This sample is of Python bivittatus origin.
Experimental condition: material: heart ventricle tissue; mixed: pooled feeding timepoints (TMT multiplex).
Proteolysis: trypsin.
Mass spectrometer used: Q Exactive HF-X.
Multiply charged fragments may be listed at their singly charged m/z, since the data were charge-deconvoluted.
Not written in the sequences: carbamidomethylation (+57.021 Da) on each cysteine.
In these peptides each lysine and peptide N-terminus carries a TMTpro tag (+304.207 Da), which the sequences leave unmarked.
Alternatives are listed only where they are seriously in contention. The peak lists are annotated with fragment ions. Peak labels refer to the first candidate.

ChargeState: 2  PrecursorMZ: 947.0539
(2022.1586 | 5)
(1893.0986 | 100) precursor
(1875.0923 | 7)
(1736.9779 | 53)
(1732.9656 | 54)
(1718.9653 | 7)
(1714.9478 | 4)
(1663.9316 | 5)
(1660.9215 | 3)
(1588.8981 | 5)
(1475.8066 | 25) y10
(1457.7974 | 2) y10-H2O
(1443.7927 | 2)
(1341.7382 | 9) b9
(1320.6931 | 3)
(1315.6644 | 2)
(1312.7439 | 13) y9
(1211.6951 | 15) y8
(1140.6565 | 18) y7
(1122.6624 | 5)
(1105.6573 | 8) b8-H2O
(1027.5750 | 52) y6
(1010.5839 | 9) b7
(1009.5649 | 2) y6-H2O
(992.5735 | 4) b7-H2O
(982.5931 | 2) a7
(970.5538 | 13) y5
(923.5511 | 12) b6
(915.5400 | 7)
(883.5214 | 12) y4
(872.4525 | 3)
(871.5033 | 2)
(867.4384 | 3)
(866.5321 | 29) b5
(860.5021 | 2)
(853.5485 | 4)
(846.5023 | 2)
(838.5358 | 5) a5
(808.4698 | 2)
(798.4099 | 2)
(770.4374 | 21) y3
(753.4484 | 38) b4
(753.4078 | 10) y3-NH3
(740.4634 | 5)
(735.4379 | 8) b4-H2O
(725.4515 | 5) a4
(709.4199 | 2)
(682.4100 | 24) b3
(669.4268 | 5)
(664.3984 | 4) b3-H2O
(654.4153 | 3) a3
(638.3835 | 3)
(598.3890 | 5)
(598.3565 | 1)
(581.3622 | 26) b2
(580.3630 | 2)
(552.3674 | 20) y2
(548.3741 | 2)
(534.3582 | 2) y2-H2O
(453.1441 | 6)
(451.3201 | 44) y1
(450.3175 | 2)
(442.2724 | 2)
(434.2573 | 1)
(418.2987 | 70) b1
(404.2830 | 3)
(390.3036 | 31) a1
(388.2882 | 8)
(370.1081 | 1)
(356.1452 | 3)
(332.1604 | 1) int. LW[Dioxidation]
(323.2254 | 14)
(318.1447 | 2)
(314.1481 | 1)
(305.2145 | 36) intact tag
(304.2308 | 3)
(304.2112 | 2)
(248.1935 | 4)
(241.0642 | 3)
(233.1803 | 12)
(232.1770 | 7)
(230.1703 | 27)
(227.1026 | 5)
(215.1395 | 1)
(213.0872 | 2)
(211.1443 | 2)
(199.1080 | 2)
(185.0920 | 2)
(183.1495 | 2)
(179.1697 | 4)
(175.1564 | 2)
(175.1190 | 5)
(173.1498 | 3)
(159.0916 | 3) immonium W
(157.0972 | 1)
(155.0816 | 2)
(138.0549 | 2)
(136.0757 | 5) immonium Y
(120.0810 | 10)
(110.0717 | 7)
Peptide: IYTAIGSLW[Dioxidation]TK
Reliability: 90%
Elemental formula: C76[13C]14H143N15[15N]4O24
Error: +1.5 ppm
Backbone bonds with an ion: 10 of 10
Source protein: MICOS complex subunit (APOOL, A0A9F2R287)
Species: Python bivittatus